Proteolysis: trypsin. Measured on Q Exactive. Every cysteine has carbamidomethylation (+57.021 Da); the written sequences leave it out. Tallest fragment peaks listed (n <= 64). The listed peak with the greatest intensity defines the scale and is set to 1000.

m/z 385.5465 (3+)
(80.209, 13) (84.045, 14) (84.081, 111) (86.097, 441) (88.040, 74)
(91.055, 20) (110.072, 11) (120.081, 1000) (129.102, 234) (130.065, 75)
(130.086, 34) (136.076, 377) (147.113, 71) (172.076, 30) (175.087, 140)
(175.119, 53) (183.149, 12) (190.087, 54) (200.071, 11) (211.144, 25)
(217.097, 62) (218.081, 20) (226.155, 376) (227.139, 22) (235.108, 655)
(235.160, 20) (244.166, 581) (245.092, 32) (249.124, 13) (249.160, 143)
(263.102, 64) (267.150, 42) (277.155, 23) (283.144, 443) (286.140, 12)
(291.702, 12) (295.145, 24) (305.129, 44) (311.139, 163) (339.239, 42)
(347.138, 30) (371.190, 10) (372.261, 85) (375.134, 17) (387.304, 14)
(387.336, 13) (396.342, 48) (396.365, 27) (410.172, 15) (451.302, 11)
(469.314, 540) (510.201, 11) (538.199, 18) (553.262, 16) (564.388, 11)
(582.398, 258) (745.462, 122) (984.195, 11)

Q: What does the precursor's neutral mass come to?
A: 1153.618 Da, from (m/z − 1.00728) × 3.

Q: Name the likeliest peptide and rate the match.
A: DFFYLPKPK
Confidence: 99%

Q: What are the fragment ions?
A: 147.113 [y1]; 244.166 [y2]; 372.261 [y3]; 469.314 [y4]; 235.160 [y4++]; 582.398 [y5]; 291.702 [y5++]; 745.462 [y6]; 249.160 [y6+++]; 263.102 [b2]; 410.172 [b3]; 129.102 [y1-H2O]; 130.086 [y1-NH3]; 226.155 [y2-H2O]; 227.139 [y2-NH3]; 451.302 [y4-H2O]; 245.092 [b2-H2O]; 88.040 [a1]; 235.108 [a2]; 183.149 [internal LP-CO]; 211.144 [internal LP]; 267.150 [internal FF-CO]; 277.155 [internal YL]; 283.144 [internal FY-CO]; 295.145 [internal FF]; 311.139 [internal FY]; 339.239 [internal LPK]; 84.081 [imm. K-NH3]; 86.097 [imm. L/I]; 120.081 [imm. F]; 136.076 [imm. Y]